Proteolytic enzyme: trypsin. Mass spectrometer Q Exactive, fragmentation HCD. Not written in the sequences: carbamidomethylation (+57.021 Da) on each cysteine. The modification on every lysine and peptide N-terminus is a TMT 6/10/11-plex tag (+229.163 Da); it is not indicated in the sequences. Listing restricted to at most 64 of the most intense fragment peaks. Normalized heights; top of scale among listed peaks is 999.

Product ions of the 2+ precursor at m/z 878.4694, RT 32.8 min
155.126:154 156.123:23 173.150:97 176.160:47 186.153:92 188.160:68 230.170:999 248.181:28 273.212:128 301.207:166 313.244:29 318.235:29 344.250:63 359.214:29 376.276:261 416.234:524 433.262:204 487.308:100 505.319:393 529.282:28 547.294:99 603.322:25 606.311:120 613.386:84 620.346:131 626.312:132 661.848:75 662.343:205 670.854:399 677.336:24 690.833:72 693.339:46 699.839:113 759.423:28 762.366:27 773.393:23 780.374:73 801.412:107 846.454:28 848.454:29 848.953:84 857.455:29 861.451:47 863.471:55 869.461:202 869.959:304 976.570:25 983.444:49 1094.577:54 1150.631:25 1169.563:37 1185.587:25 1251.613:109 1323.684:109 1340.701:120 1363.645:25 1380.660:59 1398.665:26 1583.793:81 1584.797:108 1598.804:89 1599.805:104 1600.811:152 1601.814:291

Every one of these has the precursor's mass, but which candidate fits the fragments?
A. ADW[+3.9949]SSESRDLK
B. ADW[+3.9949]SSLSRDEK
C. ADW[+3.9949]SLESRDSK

Option B.

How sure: highly likely, 90%
Peak identities: intact tag (230.170) | a1 (273.212) | b1 (301.207) | y1 (376.276) | b2 (416.234) | y2-H2O (487.308) | y2 (505.319) | y3-NH3 (603.322) | b3 (606.311) | y3 (620.346) | b9 2+ (626.312) | y9-H2O 2+ (661.848) | y9-NH3 2+ (662.343) | y9 2+ (670.854) | b10 2+ (690.833) | b4 (693.339) | y4-NH3 (759.423) | b5-H2O (762.366) | b5 (780.374) | y5-NH3 (846.454) | y5 (863.471) | precursor-H2O 2+ (869.461) | precursor-NH3 2+ (869.959) | y6 (976.570) | y8 (1150.631) | b9 (1251.613) | y9-NH3 (1323.684) | y9 (1340.701) | b10-NH3 (1363.645) | b10 (1380.660)